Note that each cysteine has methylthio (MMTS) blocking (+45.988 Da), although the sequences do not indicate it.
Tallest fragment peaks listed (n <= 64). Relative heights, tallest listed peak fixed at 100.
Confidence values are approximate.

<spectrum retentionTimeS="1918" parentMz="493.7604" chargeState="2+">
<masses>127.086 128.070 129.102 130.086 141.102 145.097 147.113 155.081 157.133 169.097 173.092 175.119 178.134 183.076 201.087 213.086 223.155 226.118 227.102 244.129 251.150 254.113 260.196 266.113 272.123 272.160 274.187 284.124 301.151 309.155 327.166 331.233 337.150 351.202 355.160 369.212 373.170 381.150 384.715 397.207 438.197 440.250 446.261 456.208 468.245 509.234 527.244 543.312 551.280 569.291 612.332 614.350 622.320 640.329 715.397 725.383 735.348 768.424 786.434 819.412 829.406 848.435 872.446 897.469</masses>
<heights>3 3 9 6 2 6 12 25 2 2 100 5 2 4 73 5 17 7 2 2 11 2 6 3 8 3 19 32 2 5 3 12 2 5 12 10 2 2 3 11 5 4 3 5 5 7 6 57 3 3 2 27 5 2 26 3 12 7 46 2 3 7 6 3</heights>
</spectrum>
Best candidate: AEATAPDAIK (prob. 99%)
PTMs: none
Monoisotopic mass: 985.5080 Da
Precursor error: -1.8 ppm
Share of listed intensity explained: 69%
Bonds covered: 8 of 9
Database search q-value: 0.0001
Observed mass: 985.506 Da
Fragment annotation: y1 = 147.113, y2 = 260.196, y3 = 331.233, y4 = 446.261, y5 = 543.312, y5++ = 272.160, y6 = 614.350, y7 = 715.397, y8 = 786.434, b2 = 201.087, b3 = 272.123, b4 = 373.170, y1-H2O = 129.102, y1-NH3 = 130.086, y8-H2O = 768.424, y8-H2O++ = 384.715, y9-H2O = 897.469, b2-H2O = 183.076, b3-H2O = 254.113, b4-H2O = 355.160, a2 = 173.092, a3 = 244.129, int AP-CO = 141.102, int AP = 169.097, int PD = 213.086, int APD = 284.124, int PDAI = 397.207

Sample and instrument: organism=Marchantia polymorpha. Cleaved with trypsin. MS/MS on Orbitrap Exploris 480, fragmentation by HCD.